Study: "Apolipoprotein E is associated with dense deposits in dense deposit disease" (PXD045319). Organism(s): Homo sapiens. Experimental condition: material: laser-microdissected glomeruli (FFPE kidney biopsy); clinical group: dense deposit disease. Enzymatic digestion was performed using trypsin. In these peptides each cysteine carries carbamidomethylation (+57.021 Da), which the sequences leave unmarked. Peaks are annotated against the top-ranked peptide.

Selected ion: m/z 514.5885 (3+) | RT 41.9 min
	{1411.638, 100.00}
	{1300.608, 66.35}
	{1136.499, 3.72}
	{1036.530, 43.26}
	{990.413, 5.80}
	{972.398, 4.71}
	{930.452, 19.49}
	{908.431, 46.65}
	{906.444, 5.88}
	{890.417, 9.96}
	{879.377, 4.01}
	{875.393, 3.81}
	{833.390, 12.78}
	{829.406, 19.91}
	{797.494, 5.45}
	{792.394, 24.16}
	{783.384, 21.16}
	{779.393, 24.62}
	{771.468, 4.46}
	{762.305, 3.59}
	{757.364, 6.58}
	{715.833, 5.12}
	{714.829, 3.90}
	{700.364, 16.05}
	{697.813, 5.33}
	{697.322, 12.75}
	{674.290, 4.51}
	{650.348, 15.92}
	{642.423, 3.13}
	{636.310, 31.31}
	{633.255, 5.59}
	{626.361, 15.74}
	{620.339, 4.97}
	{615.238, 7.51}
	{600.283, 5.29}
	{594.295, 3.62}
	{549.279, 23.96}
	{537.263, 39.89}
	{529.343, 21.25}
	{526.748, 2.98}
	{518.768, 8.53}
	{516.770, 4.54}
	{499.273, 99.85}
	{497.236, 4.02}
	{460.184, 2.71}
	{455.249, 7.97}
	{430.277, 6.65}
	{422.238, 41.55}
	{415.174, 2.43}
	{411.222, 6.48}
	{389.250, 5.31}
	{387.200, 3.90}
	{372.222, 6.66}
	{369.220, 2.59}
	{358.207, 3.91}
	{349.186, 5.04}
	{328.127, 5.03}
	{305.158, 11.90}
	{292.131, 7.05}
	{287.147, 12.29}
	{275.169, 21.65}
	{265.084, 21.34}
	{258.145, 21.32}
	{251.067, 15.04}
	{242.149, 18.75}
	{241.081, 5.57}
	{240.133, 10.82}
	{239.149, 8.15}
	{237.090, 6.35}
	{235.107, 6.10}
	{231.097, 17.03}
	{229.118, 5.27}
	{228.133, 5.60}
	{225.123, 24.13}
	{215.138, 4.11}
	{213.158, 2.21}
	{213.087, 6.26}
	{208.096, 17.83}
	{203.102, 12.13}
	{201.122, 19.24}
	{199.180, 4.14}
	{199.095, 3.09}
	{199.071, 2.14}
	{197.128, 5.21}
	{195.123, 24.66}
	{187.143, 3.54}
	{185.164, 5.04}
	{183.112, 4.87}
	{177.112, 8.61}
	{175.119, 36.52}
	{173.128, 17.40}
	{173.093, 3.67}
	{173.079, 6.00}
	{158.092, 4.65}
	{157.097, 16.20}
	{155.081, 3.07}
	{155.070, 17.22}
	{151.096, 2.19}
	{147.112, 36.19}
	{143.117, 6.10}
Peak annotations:
147.112 y1
225.123 b2-NH3
242.149 b2
258.145 y2-NH3
275.169 y2
422.238 y3
518.768 y8++
537.263 y4
600.283 y9++
650.348 y5
714.829 y11++
779.393 y6
890.417 y7-H2O
908.431 y7
1036.530 y8
1300.608 y10
1411.638 y11-NH3
Rank 1: LQTM[+31.9898]KEELDFQK - 0.90
Monoisotopic mass: 1540.7443 Da
Precursor error: -0.4 ppm
Bond coverage: 11 of 11
Protein: Prelamin-A/C (LMNA, P02545)
Residues: 197-208